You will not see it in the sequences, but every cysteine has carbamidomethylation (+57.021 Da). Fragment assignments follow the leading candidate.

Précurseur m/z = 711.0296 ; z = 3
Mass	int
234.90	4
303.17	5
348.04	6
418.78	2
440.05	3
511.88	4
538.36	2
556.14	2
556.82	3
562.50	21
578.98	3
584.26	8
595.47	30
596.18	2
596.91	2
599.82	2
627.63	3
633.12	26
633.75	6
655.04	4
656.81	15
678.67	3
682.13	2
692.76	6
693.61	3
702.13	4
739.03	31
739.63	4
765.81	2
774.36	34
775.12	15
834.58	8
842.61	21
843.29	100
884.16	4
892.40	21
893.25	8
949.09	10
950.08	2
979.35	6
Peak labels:
234.90	b2
348.04	b3
562.50	y14 3+
584.26	b5
595.47	y15 3+
633.12	y16 3+
656.81	y17 3+
739.03	y12 2+
774.36	y13 2+
843.29	y14 2+
892.40	y15 2+
949.09	y16 2+
Likeliest peptide: YAIVHANNPEKAEAYRER
Certainty: 0.90
Modifications: none
Theoretical neutral mass: 2130.0606 Da
Precursor error: +3.0 ppm
Explained intensity: 70%
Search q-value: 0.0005
Protein's organism: Trichococcus patagoniensis
Order taken from the database: N7-R18

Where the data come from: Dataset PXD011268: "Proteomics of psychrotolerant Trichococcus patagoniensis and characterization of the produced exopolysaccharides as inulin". The sample originates from Trichococcus patagoniensis. Sample details: strain: DSM 18806T; material: cells; treatment: growth at 30 °C; extract: French press lysate, in-gel tryptic digest; fraction: gel slice a. The proteins were cleaved with trypsin. The peptide ions were fragmented by CID; the mass spectrometer was LTQ Orbitrap. Expect fragment mass errors of up to 0.5 m/z.